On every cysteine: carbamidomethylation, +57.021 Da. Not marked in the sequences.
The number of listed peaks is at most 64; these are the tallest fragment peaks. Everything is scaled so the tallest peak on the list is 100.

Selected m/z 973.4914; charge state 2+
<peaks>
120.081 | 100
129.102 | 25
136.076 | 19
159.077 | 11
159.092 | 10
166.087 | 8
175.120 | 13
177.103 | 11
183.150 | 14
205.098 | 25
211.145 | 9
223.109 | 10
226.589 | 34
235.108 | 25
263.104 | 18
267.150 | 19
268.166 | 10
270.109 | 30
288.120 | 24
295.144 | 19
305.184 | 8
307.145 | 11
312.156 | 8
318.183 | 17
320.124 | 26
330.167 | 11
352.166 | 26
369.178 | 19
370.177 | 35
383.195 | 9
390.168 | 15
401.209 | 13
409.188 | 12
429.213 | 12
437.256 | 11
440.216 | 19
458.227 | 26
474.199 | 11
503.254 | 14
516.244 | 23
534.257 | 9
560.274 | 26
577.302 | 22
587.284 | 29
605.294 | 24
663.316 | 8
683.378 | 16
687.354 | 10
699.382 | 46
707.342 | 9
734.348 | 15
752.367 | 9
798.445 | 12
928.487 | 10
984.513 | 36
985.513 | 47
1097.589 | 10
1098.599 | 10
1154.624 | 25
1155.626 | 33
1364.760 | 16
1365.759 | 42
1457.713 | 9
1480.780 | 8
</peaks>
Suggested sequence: DFGFDPLGLGEVPANLER (0.99)
Chemical formula: C88H132N22O28
Calculated mass: 1944.9581 Da
Precursor error: +5.2 ppm
Matched intensity: 34%
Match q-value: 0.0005
Protein: Chlorophyll a-b binding protein 6, chloroplastic (LHCA1, Q01667)
Organism: Arabidopsis thaliana
Ions assigned:
- 120.081: F immonium
- 175.120: y1
- 235.108: a2
- 263.104: b2
- 268.166: internal-PLG
- 320.124: b3
- 352.166: internal-FGF
- 383.195: internal-DPLG
- 699.382: y6
- 798.445: y7
- 984.513: y9
- 1097.589: y10
- 1098.599: y10 isotope
- 1154.624: y11
- 1155.626: y11 isotope
- 1364.760: y13

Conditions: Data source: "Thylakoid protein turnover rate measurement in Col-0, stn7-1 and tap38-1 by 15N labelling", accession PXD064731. The sample analysed here came from Arabidopsis thaliana. Recorded for this sample: strain: Col-0; genotype: wild type; treatment: 15N metabolic labelling. Protease used: trypsin. Run on Orbitrap Exploris 240, fragmented with HCD.